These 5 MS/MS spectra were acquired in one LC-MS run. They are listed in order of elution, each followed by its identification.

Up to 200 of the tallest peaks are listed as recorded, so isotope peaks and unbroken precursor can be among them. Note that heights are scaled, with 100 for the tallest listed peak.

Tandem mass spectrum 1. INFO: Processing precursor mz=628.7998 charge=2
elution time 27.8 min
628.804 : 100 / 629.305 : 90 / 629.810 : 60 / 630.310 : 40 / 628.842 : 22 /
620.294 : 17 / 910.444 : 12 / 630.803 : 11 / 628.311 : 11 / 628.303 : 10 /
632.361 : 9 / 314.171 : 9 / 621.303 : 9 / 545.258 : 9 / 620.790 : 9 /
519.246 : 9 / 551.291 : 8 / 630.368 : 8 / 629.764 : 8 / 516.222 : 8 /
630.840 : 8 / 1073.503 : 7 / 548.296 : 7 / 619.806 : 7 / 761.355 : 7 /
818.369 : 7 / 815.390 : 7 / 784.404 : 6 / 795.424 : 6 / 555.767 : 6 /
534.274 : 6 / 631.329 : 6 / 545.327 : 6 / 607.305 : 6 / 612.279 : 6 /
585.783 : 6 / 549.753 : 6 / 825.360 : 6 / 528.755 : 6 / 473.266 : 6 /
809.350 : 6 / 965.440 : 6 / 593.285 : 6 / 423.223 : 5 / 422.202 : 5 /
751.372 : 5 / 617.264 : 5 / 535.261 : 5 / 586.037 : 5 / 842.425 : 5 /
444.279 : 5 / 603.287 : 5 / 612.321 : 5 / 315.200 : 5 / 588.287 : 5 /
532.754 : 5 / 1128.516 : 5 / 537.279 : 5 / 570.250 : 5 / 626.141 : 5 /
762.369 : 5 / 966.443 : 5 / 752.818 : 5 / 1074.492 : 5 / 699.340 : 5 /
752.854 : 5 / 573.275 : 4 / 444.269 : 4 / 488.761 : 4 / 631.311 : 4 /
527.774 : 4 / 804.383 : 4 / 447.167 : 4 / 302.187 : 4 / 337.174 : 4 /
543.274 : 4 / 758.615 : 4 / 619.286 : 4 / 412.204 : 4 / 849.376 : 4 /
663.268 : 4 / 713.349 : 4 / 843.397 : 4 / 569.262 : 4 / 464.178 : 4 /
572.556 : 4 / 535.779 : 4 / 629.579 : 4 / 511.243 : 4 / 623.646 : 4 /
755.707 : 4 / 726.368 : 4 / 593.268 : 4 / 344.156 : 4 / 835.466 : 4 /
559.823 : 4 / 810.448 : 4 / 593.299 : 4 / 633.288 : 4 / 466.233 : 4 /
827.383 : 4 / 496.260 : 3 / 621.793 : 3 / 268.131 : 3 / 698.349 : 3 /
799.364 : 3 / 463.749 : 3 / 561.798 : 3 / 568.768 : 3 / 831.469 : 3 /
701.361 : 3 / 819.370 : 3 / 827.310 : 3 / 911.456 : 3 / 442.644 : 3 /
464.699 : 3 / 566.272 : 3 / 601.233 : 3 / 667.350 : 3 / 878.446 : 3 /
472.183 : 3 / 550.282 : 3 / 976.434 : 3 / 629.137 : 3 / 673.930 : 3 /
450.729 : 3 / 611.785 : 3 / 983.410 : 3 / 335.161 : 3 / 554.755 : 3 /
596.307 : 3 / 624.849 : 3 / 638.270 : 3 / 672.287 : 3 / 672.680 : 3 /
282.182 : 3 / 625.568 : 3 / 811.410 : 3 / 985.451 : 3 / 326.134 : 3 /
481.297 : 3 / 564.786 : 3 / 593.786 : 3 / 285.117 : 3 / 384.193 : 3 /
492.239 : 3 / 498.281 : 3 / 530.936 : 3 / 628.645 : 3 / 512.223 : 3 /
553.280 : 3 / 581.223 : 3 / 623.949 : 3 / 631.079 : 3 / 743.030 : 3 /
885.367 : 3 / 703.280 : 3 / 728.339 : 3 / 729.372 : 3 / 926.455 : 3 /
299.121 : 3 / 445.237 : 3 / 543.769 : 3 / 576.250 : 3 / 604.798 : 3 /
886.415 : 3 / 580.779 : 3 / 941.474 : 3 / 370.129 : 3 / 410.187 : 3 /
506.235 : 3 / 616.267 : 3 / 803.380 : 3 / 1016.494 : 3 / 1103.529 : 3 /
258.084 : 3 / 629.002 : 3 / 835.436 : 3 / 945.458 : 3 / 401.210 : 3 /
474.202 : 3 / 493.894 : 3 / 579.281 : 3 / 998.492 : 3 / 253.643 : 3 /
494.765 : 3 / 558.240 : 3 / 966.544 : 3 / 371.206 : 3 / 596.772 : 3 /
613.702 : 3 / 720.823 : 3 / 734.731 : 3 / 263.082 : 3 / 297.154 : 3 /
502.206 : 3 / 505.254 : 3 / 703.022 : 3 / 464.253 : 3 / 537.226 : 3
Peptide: KYFGPEGEMAK [strong]
Annotated peaks: y5 535.26, y5++ 268.13, y7 +PE 761.36, y8 +G 818.37, y9 +F 965.44, y10 +Y 1128.52, b4 496.26, b5 +P 593.30, b5++ 297.15, b3-NH3 422.20, precursor-H2O++ 619.81, precursor-NH3++ 620.29, precursor++ 628.80, precursor-NH3++ 13C 620.79, y8 13C 819.37, y9 13C 966.44

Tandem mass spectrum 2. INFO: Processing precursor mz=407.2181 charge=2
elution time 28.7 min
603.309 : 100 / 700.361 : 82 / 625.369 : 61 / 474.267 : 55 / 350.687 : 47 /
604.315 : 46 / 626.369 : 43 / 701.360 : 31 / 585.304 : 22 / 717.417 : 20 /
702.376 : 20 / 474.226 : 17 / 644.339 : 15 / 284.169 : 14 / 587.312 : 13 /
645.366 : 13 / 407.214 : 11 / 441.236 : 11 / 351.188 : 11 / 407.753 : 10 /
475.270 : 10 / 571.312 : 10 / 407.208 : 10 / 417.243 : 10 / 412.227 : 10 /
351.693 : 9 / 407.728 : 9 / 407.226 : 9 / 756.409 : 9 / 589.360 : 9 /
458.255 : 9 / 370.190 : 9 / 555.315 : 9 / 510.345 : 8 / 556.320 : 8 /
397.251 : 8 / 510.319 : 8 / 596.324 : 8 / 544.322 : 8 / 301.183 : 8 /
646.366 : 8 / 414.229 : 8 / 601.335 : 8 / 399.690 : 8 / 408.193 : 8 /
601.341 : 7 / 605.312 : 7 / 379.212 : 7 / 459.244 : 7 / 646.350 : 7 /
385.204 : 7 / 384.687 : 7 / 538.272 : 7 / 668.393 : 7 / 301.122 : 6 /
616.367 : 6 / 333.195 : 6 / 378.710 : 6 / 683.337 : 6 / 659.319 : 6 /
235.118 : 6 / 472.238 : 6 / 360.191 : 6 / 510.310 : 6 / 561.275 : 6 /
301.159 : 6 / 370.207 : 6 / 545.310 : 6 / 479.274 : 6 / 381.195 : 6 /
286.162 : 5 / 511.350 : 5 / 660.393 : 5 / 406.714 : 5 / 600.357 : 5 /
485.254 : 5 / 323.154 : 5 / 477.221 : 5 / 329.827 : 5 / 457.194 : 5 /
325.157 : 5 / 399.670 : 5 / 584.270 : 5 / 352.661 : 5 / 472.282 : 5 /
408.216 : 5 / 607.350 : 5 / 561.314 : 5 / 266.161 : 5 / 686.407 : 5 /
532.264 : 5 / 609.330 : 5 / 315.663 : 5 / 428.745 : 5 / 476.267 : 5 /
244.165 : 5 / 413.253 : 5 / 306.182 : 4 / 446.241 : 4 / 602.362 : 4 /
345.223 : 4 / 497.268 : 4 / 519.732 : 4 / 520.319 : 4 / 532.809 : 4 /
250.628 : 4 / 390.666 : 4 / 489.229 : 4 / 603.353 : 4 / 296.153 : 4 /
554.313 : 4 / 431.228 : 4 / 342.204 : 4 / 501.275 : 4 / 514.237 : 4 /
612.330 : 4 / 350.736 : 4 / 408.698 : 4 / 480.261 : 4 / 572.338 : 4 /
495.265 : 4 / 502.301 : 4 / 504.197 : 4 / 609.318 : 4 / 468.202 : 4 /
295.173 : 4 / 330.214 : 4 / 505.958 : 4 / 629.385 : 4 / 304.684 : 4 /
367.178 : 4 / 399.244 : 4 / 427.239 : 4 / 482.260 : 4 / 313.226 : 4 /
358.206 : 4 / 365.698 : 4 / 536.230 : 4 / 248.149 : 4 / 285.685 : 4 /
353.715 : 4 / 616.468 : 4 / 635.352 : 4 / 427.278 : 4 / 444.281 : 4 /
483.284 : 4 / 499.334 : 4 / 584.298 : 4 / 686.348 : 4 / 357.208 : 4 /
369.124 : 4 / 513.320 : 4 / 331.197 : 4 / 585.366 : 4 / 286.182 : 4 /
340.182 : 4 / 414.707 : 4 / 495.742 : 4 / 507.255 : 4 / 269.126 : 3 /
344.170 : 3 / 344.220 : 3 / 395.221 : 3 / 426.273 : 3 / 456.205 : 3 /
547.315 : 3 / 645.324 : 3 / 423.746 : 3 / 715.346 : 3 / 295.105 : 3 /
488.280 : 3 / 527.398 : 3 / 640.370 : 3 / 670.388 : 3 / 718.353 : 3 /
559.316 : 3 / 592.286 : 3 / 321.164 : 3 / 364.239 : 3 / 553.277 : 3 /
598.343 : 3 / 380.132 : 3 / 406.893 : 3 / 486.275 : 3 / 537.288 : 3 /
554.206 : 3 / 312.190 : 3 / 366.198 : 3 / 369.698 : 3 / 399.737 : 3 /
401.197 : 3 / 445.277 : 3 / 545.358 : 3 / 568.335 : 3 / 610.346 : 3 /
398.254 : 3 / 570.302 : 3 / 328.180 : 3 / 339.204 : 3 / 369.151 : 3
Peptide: GMDLLHK [strong]
Annotated peaks: y2 +HK 284.17, y3 +L 397.25, y4 +L 510.35, y5 +D 625.37, y6 +M 756.41, y6++ 378.71, y2-H2O 266.16, y5-H2O 607.35, y6-H2O++ 369.70, y6-NH3++ 370.19, b6-H2O++ 325.16, y3 13C 398.25, y4 13C 511.35, y5 13C 626.37

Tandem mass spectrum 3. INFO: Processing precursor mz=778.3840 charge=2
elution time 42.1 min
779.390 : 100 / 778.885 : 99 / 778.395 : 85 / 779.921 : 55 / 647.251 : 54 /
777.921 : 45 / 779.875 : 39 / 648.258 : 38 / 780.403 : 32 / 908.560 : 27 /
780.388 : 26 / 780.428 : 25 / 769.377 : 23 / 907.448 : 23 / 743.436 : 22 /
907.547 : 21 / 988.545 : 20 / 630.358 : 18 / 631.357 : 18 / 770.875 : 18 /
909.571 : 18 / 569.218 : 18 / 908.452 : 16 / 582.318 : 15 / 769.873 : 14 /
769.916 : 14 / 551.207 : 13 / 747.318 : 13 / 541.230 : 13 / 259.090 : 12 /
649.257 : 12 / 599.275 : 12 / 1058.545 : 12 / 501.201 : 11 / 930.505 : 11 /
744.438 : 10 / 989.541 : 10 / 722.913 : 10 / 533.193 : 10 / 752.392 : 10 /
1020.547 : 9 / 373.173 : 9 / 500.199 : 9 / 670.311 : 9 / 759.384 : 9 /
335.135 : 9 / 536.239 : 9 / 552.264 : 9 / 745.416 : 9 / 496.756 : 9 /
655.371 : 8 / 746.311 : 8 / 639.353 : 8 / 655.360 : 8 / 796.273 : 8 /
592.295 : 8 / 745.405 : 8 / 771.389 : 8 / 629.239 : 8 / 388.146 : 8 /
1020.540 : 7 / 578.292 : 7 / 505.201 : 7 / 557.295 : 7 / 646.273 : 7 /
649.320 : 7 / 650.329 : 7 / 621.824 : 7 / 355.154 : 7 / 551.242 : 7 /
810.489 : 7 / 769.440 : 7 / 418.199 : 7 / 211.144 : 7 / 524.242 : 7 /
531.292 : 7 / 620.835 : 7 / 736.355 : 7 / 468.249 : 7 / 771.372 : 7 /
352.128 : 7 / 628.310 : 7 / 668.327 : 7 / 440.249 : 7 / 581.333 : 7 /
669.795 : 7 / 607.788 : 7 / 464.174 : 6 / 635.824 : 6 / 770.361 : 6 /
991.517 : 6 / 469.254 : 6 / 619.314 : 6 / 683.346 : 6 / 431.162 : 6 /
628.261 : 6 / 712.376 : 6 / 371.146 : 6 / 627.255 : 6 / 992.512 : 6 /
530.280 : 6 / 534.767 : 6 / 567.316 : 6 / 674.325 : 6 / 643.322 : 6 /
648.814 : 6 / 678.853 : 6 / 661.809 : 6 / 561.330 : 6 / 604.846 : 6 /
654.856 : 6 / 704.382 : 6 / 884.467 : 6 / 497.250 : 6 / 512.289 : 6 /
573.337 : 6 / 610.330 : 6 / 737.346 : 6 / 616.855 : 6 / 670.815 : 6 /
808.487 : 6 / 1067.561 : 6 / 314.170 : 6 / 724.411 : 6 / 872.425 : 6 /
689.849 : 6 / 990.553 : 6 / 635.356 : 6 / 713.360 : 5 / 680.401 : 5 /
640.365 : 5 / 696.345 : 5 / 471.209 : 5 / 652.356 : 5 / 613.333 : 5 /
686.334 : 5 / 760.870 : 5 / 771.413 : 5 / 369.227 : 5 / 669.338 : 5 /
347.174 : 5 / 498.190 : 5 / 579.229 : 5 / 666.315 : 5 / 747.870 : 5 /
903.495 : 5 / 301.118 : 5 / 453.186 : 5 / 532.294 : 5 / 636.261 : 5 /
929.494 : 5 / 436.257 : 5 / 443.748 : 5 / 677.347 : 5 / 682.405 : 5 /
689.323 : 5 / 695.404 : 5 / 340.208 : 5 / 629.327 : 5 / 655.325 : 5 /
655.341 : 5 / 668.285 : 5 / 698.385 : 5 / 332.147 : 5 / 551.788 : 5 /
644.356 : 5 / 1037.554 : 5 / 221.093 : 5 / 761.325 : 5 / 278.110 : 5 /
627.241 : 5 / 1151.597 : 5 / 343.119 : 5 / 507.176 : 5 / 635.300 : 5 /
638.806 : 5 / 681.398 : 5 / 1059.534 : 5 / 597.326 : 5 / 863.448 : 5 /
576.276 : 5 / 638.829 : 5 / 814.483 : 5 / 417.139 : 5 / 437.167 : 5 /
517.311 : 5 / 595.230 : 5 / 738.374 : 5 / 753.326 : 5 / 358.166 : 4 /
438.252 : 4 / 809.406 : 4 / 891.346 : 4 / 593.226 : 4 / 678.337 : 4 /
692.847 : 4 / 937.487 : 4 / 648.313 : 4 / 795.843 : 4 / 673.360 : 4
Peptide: GYNYEDAIVLNER [strong]
Annotated peaks: y3 +NER 418.20, y4 +L 531.29, y5 +V 630.36, y6 +I 743.44, y7 +A 814.48, y8 +D 929.49, y9 +E 1058.55, y11++ +NY 668.33, b2 +GY 221.09, b3 +N 335.14, b4 +Y 498.19, b5 +E 627.24, y5-NH3 613.33, b7-NH3 796.27, precursor-H2O++ 769.38, y6 13C 744.44, precursor-H2O++ 13C 769.87

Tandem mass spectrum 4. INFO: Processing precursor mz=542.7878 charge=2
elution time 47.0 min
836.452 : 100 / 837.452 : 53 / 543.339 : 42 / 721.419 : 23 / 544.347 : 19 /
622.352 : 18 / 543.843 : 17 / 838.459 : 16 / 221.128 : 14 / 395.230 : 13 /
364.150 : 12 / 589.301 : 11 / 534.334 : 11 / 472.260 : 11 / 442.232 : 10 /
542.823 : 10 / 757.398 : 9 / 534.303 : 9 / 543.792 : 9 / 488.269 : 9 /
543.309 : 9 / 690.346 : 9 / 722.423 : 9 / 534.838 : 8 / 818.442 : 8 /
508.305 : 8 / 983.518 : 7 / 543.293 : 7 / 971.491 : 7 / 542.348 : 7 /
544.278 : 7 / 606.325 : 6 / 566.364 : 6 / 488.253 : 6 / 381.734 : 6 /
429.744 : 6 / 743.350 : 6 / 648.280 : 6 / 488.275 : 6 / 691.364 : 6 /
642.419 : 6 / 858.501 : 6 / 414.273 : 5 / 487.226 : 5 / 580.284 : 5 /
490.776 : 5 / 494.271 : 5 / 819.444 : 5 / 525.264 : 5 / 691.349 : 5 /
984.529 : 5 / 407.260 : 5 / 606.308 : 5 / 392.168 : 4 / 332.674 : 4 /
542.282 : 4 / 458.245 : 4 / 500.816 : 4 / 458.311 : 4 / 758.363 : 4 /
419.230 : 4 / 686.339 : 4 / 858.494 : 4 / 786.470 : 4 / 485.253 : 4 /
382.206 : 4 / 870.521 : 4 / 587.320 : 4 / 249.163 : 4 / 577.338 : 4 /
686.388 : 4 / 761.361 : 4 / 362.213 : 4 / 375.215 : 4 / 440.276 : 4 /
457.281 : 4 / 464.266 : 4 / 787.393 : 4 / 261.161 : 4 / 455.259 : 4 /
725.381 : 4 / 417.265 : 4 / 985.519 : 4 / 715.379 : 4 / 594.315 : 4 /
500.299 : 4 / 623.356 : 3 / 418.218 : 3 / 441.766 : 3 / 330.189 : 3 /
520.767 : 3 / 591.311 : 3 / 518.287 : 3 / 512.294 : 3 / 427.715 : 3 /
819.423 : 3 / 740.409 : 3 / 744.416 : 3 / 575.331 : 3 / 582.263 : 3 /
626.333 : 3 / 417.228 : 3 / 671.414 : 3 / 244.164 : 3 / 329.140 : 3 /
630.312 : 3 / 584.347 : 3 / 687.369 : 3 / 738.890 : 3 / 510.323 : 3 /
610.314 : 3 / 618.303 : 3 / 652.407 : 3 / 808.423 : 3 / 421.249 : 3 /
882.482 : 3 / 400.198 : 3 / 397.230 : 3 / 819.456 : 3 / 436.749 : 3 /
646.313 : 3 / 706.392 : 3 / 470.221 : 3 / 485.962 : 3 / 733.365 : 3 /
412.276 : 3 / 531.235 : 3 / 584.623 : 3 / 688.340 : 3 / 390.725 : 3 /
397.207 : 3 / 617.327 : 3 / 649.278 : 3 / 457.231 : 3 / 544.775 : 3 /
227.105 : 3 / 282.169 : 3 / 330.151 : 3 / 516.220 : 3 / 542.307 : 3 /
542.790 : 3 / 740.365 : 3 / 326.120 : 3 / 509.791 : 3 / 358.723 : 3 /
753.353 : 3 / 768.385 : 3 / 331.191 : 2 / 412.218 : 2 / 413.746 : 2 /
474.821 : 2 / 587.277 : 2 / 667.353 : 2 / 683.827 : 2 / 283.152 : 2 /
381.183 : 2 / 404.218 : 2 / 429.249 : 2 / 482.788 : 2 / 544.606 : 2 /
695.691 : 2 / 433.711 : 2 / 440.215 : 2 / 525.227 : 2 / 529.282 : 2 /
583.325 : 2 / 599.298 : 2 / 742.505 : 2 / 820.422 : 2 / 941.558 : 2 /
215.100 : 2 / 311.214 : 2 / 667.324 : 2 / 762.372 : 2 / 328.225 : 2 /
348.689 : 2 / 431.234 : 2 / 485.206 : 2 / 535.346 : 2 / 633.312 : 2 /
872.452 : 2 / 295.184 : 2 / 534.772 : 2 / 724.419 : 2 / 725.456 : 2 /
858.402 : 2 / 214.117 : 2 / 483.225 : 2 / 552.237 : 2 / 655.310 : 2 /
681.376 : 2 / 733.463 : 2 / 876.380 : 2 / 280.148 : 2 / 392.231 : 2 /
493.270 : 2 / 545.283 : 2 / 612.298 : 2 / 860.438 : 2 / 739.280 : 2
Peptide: TFDVNLFTK [very strong]
Annotated peaks: y3 +FTK 395.23, y4 +L 508.31, y5 +N 622.35, y6 +V 721.42, y7 +D 836.45, y8 +F 983.52, b3 +TFD 364.15, b6 +VNL 690.35, y7-H2O 818.44, y7-NH3 819.42, a2 221.13, precursor++ 542.79, internal-DVNL 442.23, y5 13C 623.36, b6 13C 691.35, y6 13C 722.42, y7-H2O 13C 819.44, y7-NH3 13C 820.42, y7 13C 837.45, y7 13C2 838.46, y8 13C 984.53

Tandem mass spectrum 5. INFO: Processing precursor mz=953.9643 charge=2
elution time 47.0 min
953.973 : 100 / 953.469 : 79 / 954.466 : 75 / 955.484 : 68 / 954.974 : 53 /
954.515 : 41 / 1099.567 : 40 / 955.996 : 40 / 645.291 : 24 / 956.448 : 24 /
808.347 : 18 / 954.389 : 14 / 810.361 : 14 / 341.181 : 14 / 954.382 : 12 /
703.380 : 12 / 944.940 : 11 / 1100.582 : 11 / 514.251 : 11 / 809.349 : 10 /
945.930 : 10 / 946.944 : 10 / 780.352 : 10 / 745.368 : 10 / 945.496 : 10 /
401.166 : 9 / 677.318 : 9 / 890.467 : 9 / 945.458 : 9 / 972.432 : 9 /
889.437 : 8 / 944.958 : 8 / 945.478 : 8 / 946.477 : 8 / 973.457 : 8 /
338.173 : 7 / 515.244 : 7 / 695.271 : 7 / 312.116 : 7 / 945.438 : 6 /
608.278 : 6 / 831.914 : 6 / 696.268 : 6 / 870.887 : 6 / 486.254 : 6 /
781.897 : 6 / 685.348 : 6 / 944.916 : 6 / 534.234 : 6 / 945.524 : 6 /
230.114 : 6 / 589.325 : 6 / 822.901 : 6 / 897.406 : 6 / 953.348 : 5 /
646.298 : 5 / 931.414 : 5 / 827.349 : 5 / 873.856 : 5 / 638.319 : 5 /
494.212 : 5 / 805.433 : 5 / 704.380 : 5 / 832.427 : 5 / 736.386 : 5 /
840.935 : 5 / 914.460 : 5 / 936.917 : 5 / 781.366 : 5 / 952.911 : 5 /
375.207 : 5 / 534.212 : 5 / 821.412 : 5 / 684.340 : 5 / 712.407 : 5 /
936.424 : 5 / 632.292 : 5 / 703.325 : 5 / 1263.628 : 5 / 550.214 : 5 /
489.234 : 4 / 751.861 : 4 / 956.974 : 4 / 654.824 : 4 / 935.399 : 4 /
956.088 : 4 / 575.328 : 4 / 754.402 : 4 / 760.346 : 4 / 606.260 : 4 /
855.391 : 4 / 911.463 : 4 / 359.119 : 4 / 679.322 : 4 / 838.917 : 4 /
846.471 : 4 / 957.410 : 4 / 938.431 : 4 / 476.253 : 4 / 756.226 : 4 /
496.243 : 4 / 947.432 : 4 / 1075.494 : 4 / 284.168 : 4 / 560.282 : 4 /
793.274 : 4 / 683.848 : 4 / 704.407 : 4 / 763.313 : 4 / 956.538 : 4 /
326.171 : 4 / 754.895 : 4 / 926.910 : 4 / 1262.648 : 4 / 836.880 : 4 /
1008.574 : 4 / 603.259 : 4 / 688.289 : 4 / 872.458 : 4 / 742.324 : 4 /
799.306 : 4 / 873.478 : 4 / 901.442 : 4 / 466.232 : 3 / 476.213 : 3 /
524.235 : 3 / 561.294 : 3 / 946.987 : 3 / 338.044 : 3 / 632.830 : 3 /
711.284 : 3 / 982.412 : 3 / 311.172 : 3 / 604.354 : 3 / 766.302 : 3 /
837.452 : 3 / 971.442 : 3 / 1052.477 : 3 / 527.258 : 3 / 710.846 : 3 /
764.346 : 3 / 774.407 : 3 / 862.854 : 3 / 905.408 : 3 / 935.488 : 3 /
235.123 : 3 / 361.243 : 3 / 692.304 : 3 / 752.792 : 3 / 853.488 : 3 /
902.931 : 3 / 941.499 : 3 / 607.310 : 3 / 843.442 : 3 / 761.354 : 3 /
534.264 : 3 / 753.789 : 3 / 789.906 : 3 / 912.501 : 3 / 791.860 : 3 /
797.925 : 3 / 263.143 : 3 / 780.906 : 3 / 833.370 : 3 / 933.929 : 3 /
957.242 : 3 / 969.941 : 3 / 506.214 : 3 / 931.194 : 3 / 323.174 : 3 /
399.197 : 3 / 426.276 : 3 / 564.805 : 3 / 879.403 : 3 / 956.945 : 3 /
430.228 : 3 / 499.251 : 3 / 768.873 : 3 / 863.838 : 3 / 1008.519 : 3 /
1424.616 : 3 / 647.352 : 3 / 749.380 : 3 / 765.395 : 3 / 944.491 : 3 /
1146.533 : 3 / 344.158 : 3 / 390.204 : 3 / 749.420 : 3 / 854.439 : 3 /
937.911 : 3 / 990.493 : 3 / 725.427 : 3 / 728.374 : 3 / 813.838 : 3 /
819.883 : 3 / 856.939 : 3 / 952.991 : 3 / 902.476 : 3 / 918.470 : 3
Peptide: EAEALMYPLGEGGITAER [very strong]
Annotated peaks: y4 476.25, y5 +I 589.33, y7 +GG 703.38, y8 +E 832.43, y9 +G 889.44, y11 +PL 1099.57, y12 +Y 1262.65, b4 401.17, b5 +L 514.25, b6 +M 645.29, b7 +Y 808.35, b8 +P 905.41, b10 +LG 1075.49, y14-NH3++ 745.37, b3-H2O 312.12, b5-H2O 496.24, a5 486.25, precursor-H2O++ 944.96, b6 13C 646.30, y7 13C 704.38, b7 13C 809.35, precursor-H2O++ 13C 945.46

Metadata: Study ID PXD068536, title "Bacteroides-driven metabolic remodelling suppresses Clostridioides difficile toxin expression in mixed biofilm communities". Taxonomy: Phocaeicola dorei CL02T00C15. Recorded for this sample: strain: CL02T00C15; medium: SAB+ broth. Protease used: trypsin. Instrument used: timsTOF Pro.